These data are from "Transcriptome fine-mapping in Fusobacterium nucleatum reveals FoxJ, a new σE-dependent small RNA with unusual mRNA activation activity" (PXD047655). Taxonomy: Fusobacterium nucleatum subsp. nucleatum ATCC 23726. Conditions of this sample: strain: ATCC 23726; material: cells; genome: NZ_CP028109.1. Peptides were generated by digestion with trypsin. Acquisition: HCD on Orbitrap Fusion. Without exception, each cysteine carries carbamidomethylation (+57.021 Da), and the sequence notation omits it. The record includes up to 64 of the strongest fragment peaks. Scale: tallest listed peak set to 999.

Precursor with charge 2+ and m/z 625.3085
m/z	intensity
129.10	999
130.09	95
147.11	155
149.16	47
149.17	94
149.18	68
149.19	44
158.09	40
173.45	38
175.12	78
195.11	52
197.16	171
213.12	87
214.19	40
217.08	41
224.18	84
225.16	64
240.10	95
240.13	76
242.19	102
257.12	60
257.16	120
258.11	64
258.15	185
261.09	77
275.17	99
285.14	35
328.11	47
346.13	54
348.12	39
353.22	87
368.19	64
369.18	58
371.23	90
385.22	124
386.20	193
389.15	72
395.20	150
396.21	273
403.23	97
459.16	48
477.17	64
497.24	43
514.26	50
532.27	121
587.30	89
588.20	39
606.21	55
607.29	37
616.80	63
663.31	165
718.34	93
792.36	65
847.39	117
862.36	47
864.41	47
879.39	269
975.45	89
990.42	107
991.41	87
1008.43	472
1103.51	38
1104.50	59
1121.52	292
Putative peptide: KLESEMEQQK (0.99)
Molecular formula: C51H88N14O20S | Theoretical neutral mass: 1248.6020 Da | Precursor mass error: +0.4 ppm | Bonds covered: 9 of 9 | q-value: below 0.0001 | Protein: Adhesion protein FadA (fadA2, D5RDZ5) | Position in protein: 104-113 | Taxon: Fusobacterium nucleatum | Observed mass: 1248.602 Da | Order not shown by the fragments: none
Fragment matches:
- y1-H2O, 129.10
- y1-NH3, 130.09
- y1, 147.11
- a2, 214.19
- int. ES, 217.08
- b2-H2O, 224.18
- b2-NH3, 225.16
- int. EQ-H2O, 240.10
- b2, 242.19
- int. QQ, 257.12
- y2-H2O, 257.16
- int. EQ, 258.11
- y2-NH3, 258.15
- int. EM, 261.09
- y2, 275.17
- int. ESE-H2O, 328.11
- int. ESE, 346.13
- int. SEM, 348.12
- b3-H2O, 353.22
- b3, 371.23
- y3-H2O, 385.22
- y3-NH3, 386.20
- int. MEQ, 389.15
- y3, 403.23
- int. ESEM, 477.17
- y4-H2O, 514.26
- y4, 532.27
- b5, 587.30
- p-NH3 2+, 616.80
- y5, 663.31
- b6, 718.34
- y6, 792.36
- b7, 847.39
- y7-NH3, 862.36
- y7, 879.39
- b8, 975.45
- y8-H2O, 990.42
- y8-NH3, 991.41
- y8, 1008.43
- b9, 1103.51
- y9-NH3, 1104.50
- y9, 1121.52